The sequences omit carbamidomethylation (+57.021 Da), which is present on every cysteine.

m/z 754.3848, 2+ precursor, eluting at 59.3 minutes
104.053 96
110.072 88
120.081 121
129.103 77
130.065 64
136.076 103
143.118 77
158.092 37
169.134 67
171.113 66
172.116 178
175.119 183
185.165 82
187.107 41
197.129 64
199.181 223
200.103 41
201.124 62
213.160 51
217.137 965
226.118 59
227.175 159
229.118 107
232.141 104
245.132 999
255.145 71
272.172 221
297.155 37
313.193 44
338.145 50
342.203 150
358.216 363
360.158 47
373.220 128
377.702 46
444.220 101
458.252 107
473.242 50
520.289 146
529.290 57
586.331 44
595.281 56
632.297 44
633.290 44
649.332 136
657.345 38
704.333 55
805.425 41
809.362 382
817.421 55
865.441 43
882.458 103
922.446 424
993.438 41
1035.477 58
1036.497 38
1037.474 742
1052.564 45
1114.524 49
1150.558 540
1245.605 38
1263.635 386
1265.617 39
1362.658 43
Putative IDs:
  MLLLDLCEFTPR (0.99)
PTMs: only the fixed ones
Theoretical neutral mass: 1506.7575 Da
Error: -1.6 ppm
Protein match: Acyl-CoA thioesterase II (FRAAL3002, Q0RLF8)
Location: 139-150
Neutral mass: 1506.755 Da
Order taken from the database: M1-L2
Marked peaks: b2 = 245.132 | a2 = 217.137 | y8 = 1037.474 | y9 = 1150.558 | y7 = 922.446 | y10 = 1263.635 | y6 = 809.362 | b3 = 358.216 | int. LL-CO = 199.181 | y2 = 272.172 | y1 = 175.119 | int. LL = 227.175 | int. LLD = 342.203 | y4 = 520.289 | y5 = 649.332 | y3 = 373.220 | immonium F = 120.081 | int. LD = 229.118 | immonium M = 104.053 | y2-NH3 = 255.145 | int. LD-CO = 201.124 | b5 = 586.331 | y1-NH3 = 158.092

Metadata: The origin of the sample is Frankia alni ACN14a. Sample conditions: strain: ACN14a. For digestion, trypsin was used. The measurements were made on Q Exactive.